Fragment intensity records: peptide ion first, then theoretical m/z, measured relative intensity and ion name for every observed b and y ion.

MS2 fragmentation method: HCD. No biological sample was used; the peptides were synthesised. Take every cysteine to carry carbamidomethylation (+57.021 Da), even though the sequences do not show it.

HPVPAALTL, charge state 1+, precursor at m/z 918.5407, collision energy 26
233.150 2 y2
235.119 24 b2
334.187 58 b3
431.240 2 b4
502.277 6 b5
573.314 13 b6
585.361 100 y6
684.429 45 y7
686.398 24 b7
781.482 33 y8
787.446 14 b8

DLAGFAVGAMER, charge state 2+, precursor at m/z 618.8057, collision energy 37
175.119 100 y1
229.118 54 b2
300.155 13 b3
304.162 6 y2
357.177 11 b4
506.239 8 y4
563.261 37 y5
662.329 31 y6
733.366 41 y7
880.435 10 y8
937.456 33 y9
1008.493 18 y10

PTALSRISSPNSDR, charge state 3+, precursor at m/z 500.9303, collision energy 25
175.119 7 y1
199.108 17 b2
270.145 4 b3
294.640 4 y5(2+)
313.685 1 b6(2+)
338.156 1 y6(2+)
383.229 2 b4
413.743 2 b8(2+)
457.259 2 b9(2+)
516.265 2 y9(2+)
559.781 13 y10(2+)
588.274 4 y5
616.323 19 y11(2+)
651.842 100 y12(2+)
663.836 3 b13(2+)
675.306 3 y6
702.365 83 y13(2+)
762.338 2 y7
913.510 1 b9

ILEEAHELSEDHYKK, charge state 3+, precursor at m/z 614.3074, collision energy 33
147.113 11 y1
227.175 38 b2
275.208 24 y2
288.169 5 y4(2+)
345.682 1 y5(2+)
356.218 4 b3
438.271 19 y3
453.719 1 y7(2+)
510.261 1 y8(2+)
574.783 1 y9(2+)
575.330 38 y4
643.312 41 y10(2+)
678.831 31 y11(2+)
690.357 9 y5
693.357 3 b6
702.326 1 b12(2+)
743.352 24 y12(2+)
807.873 99 y13(2+)
819.400 8 y6
822.399 11 b7
847.905 1 b14(2+)
864.415 100 y14(2+)
906.432 32 y7
935.483 1 b8
1019.516 31 y8
1148.558 26 y9
1266.585 2 b11
1285.617 9 y10
1356.654 2 y11
1485.697 1 y12

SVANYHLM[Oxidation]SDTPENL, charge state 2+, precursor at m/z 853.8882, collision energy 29
132.102 5 y1
187.108 34 b2
246.145 43 y2
258.145 7 b3
372.188 5 b4
375.187 5 y3
472.240 100 y4
535.251 5 b5
567.748 2 b10(2+)
573.288 10 y5
618.272 10 b11(2+)
666.798 4 b12(2+)
672.310 24 b6
731.319 4 b13(2+)
785.394 29 b7
788.341 2 b14(2+)
932.429 26 b8
1019.461 8 b9
1134.488 44 b10
1172.525 8 y10
1235.536 100 b11
1335.589 2 y11
1461.631 25 b13
1520.669 2 y13
1575.674 3 b14

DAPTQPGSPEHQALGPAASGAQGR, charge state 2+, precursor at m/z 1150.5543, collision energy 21
175.119 2 y1
232.140 3 y2
360.199 2 y3
488.258 5 y5
513.230 10 b5
575.290 8 y6
610.283 2 b6
646.327 3 y7
754.337 10 b8
814.417 13 y9
871.438 23 y10
894.443 65 y19(2+)
958.472 6 y20(2+)
980.432 4 b10
984.522 7 y11
1057.522 55 y22(2+)
1093.041 100 y23(2+)
1117.491 6 b11
1183.618 9 y13
1245.549 6 b12
1316.587 4 b13
1320.677 5 y14
1429.671 10 b14
1486.692 5 b15

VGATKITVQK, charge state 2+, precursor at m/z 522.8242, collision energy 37
147.113 70 y1
157.097 79 b2
228.134 40 b3
275.171 35 y2
329.182 25 b4
336.208 3 b7(2+)
358.737 13 y6(2+)
374.240 21 y3
409.261 23 y7(2+)
444.779 21 y8(2+)
457.277 19 b5
473.290 100 y9(2+)
475.287 61 y4
570.361 34 b6
588.372 72 y5
671.409 55 b7
716.466 42 y6
770.477 23 b8
817.514 35 y7
888.551 15 y8
898.536 5 b9
945.573 39 y9

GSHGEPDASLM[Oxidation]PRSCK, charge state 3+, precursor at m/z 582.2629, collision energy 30
147.113 19 y1
282.120 22 b3
324.168 6 y5(2+)
339.141 12 b4
376.154 6 b8(2+)
397.686 6 y6(2+)
419.670 13 b9(2+)
454.228 6 y7(2+)
468.184 41 b5
497.744 4 y8(2+)
533.263 22 y9(2+)
565.237 3 b6
590.776 4 y10(2+)
639.302 100 y11(2+)
647.329 67 y5
680.263 7 b7
703.824 4 y12(2+)
732.334 44 y13(2+)
751.301 7 b8
794.365 29 y6
838.333 24 b9
907.449 14 y7
994.481 6 y8